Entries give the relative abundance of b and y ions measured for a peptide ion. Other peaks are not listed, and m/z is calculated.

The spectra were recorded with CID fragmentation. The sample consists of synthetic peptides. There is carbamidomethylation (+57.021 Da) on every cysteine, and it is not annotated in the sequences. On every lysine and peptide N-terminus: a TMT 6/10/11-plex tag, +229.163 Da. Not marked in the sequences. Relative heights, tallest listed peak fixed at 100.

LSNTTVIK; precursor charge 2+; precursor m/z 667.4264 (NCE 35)
- (343.254, 49) = b1
- (345.242, 2) = y4^2
- (376.276, 96) = y1
- (430.286, 23) = b2
- (489.360, 87) = y2
- (544.329, 27) = b3
- (588.428, 48) = y3
- (645.377, 100) = b4
- (689.476, 42) = y4
- (746.425, 39) = b5
- (790.524, 31) = y5
- (845.493, 69) = b6
- (904.567, 28) = y6
- (958.577, 70) = b7
- (991.599, 93) = y7

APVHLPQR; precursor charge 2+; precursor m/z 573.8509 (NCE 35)
- (175.119, 8) = y1
- (301.207, 42) = b1
- (317.697, 4) = b4^2
- (325.690, 4) = y5^2
- (374.239, 8) = b5^2
- (400.230, 19) = y3
- (423.751, 8) = y7^2
- (486.795, 4) = b7^2
- (497.328, 12) = b3
- (513.314, 12) = y4
- (634.387, 35) = b4
- (650.373, 12) = y5
- (747.471, 42) = b5
- (749.442, 15) = y6
- (846.494, 100) = y7
- (972.583, 15) = b7

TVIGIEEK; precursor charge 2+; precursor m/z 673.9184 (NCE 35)
- (331.218, 28) = b1
- (376.276, 31) = y1
- (402.737, 10) = y5^2
- (430.286, 63) = b2
- (505.318, 45) = y2
- (508.813, 3) = y7^2
- (543.370, 71) = b3
- (600.392, 22) = b4
- (634.361, 43) = y3
- (713.476, 26) = b5
- (747.445, 16) = y4
- (804.466, 100) = y5
- (842.518, 33) = b6
- (917.551, 67) = y6
- (971.561, 21) = b7
- (1016.619, 41) = y7

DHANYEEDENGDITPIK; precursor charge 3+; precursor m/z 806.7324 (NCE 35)
- (293.710, 3) = y3^2
- (334.172, 2) = b4^2
- (344.234, 2) = y4^2
- (345.197, 3) = b1
- (376.276, 12) = y1
- (480.225, 1) = b6^2
- (482.256, 3) = b2
- (489.360, 3) = y2
- (543.821, 2) = y8^2
- (544.746, 3) = b7^2
- (553.293, 2) = b3
- (586.413, 100) = y3
- (602.259, 7) = b8^2
- (665.856, 2) = y10^2
- (667.336, 17) = b4
- (687.460, 68) = y4
- (723.802, 13) = b10^2
- (730.378, 3) = y11^2
- (752.313, 15) = b11^2
- (794.899, 6) = y12^2
- (800.544, 3) = y5
- (809.826, 21) = b12^2
- (830.399, 4) = b5
- (866.368, 83) = b13^2
- (915.571, 5) = y6
- (916.892, 89) = b14^2
- (933.452, 1) = y14^2
- (959.442, 6) = b6
- (965.419, 1) = b15^2
- (972.593, 7) = y7
- (1021.961, 8) = b16^2
- (1037.500, 1) = y16^2
- (1086.636, 4) = y8
- (1088.485, 7) = b7
- (1203.512, 4) = b8
- (1215.678, 1) = y9
- (1332.554, 3) = b9

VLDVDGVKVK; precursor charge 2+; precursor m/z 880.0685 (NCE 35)
- (329.239, 10) = b1
- (376.276, 13) = y1
- (442.323, 9) = b2
- (475.344, 9) = y2
- (494.850, 56) = y5^2
- (552.363, 3) = y6^2
- (557.350, 58) = b3
- (601.897, 37) = y7^2
- (642.900, 8) = b8^2
- (656.418, 10) = b4
- (659.411, 4) = y8^2
- (692.434, 8) = b9^2
- (715.953, 10) = y9^2
- (771.445, 98) = b5
- (828.466, 7) = b6
- (832.602, 20) = y3
- (927.535, 9) = b7
- (931.670, 4) = y4
- (988.692, 100) = y5
- (1103.719, 18) = y6
- (1202.787, 43) = y7
- (1284.793, 10) = b8
- (1317.814, 15) = y8
- (1383.861, 14) = b9
- (1430.898, 17) = y9

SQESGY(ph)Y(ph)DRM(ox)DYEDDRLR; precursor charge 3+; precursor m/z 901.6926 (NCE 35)
- (444.304, 3) = y3
- (445.261, 1) = b2
- (483.736, 1) = y7^2
- (541.249, 3) = y8^2
- (559.331, 2) = y4
- (574.303, 2) = b3
- (661.335, 2) = b4
- (674.358, 1) = y5
- (692.817, 4) = y10^2
- (803.401, 1) = y6
- (811.793, 1) = b10^2
- (869.307, 100) = b11^2
- (871.846, 2) = y12^2
- (966.464, 3) = y7
- (1015.360, 2) = b13^2
- (1072.873, 2) = b14^2
- (1081.491, 2) = y8
- (1130.387, 3) = b15^2
- (1319.443, 2) = b8

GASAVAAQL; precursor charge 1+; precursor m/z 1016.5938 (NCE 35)
- (358.229, 4) = b2
- (445.261, 15) = b3
- (501.303, 1) = y5
- (516.298, 34) = b4
- (572.340, 3) = y6
- (615.366, 60) = b5
- (659.372, 1) = y7
- (686.403, 66) = b6
- (730.409, 1) = y8
- (757.441, 67) = b7
- (885.499, 100) = b8

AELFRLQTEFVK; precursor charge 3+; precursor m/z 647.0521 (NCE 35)
- (301.207, 12) = b1
- (376.276, 56) = y1
- (423.755, 38) = b5^2
- (426.755, 3) = y5^2
- (430.250, 38) = b2
- (475.344, 44) = y2
- (480.297, 9) = b6^2
- (543.334, 38) = b3
- (544.327, 38) = b7^2
- (547.326, 12) = y7^2
- (594.851, 29) = b8^2
- (622.413, 100) = y3
- (625.377, 76) = y8^2
- (659.372, 68) = b9^2
- (690.402, 26) = b4
- (698.911, 18) = y9^2
- (732.906, 65) = b10^2
- (751.455, 32) = y4
- (755.453, 100) = y10^2
- (782.440, 62) = b11^2
- (819.974, 62) = y11^2
- (846.503, 12) = b5
- (852.503, 44) = y5
- (959.588, 3) = b6
- (980.561, 9) = y6
- (1093.646, 18) = y7
- (1317.736, 6) = b9
- (1464.805, 3) = b10
- (1563.873, 3) = b11

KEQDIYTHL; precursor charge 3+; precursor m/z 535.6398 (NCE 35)
- (269.161, 9) = y2
- (358.739, 4) = b2^2
- (370.208, 3) = y3
- (422.768, 2) = b3^2
- (480.282, 48) = b4^2
- (618.355, 46) = b6^2
- (646.356, 27) = y5
- (668.879, 100) = b7^2
- (716.471, 1) = b2
- (737.409, 11) = b8^2

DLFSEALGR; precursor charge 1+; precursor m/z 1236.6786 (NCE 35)
- (416.262, 4) = y4
- (458.281, 2) = b2
- (605.350, 5) = b3
- (692.382, 3) = b4
- (779.405, 2) = y7
- (821.424, 12) = b5
- (892.489, 100) = y8
- (1005.545, 13) = b7
- (1062.567, 13) = b8

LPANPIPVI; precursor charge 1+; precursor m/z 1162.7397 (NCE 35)
- (343.254, 3) = b1
- (511.344, 4) = b3
- (538.360, 3) = y5
- (625.387, 28) = b4
- (722.440, 18) = b5
- (820.493, 22) = y8
- (835.524, 100) = b6
- (932.577, 2) = b7
- (1031.645, 25) = b8

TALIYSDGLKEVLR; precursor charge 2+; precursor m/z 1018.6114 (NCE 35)
- (331.218, 5) = b1
- (387.271, 2) = y3
- (402.255, 13) = b2
- (515.339, 32) = b3
- (516.314, 8) = y4
- (522.342, 15) = y7^2
- (628.423, 21) = b4
- (761.446, 5) = y11^2
- (791.486, 15) = b5
- (817.988, 2) = y12^2
- (825.479, 8) = b11^2
- (853.506, 5) = y13^2
- (873.572, 7) = y5
- (875.014, 9) = b12^2
- (878.518, 6) = b6
- (931.556, 15) = b13^2
- (986.656, 56) = y6
- (993.545, 73) = b7
- (1043.677, 100) = y7
- (1050.567, 4) = b8
- (1158.704, 6) = y8
- (1163.651, 3) = b9
- (1245.736, 21) = y9
- (1408.800, 27) = y10
- (1520.909, 2) = b10
- (1521.884, 11) = y11
- (1634.968, 3) = y12
- (1649.951, 1) = b11
- (1706.005, 5) = y13
- (1749.020, 3) = b12
- (1862.104, 5) = b13